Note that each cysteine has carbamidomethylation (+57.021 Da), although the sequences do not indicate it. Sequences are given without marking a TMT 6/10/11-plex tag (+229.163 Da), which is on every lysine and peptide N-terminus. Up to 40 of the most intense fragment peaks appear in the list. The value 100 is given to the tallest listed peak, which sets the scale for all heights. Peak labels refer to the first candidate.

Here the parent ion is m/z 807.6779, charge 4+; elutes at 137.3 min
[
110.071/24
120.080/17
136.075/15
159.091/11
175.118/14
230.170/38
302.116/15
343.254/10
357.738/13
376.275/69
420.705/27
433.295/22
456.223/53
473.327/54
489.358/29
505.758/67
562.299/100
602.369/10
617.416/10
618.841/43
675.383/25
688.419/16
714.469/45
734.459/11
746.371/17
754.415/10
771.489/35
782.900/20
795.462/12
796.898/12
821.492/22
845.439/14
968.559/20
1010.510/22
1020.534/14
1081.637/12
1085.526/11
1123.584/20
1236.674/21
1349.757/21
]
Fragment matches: b9^2 at 562.299, y1 at 376.275, b8^2 at 505.758, b7^2 at 456.223, y4 at 714.469, b10^2 at 618.841, tag ion at 230.170, y5 at 771.489, y2 at 489.358, b6^2 at 420.705, b11^2 at 675.383, imm(H) at 110.071, b8 at 1010.510, b11 at 1349.757, b10 at 1236.674, b9 at 1123.584, imm(F) at 120.080, internal PGM[+15.9949] at 302.116, y4^2 at 357.738, y3 at 617.416
Peptide call: TGEGEHAVLLLPGM[+15.9949]LGSGETDFGPQIK, 90%
Precursor mass error: -3.9 ppm
Cleavages seen: 11 of 26
Organism: Felis catus
Precursor neutral mass: 3226.682 Da
Order taken from the database: T1-H6, P12-F22

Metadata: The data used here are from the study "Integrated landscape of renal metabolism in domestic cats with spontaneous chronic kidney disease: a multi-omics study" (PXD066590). Sample species: Felis catus. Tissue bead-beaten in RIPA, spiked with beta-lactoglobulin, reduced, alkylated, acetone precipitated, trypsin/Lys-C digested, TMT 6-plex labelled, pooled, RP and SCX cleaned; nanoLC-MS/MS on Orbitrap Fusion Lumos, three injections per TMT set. Sample details: material: kidney cortex. The digestion used trypsin. Measured on Orbitrap Fusion Lumos.